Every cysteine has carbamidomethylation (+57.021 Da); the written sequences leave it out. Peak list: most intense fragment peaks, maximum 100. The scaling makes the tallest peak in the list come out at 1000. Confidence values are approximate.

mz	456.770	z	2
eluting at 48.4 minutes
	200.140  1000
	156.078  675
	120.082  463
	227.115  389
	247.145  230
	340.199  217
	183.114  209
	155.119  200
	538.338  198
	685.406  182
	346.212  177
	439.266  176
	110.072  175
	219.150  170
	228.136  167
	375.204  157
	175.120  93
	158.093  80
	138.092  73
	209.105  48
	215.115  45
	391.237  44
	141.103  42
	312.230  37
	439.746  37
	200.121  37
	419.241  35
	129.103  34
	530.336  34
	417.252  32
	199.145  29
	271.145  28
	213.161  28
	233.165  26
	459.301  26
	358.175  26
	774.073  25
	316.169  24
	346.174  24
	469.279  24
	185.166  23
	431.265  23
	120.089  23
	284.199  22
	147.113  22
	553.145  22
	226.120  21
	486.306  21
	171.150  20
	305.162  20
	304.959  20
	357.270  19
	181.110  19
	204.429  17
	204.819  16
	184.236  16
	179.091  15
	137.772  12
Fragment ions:
- 110.072: immonium H
- 120.082: immonium F
- 156.078: y1
- 171.150: internal VV-CO
- 185.166: internal VL-CO
- 199.145: internal VV
- 200.140: a2
- 209.105: y2-H2O
- 213.161: internal VL
- 219.150: internal FV-CO
- 227.115: y2
- 228.136: b2
- 247.145: internal FV
- 284.199: internal VLA
- 312.230: internal VVL
- 340.199: y3
- 346.212: internal FVV
- 358.175: b3-NH3
- 375.204: b3
- 439.266: y4
- 459.301: internal LFVV
- 538.338: y5
- 685.406: y6
First choice: NLFVVLAH, probability 99%
PTMs: none | Chemical formula: C44H69N11O10 | Monoisotopic mass: 911.5229 Da | Explained intensity: 76% | Protein match: Matrix metalloproteinase-28 (MMP28, Q9H239) | Protein positions: 233-240 | Residues whose order the peaks leave open: N1-L2

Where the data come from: The sample material stems from Homo sapiens. The fragments were produced by HCD.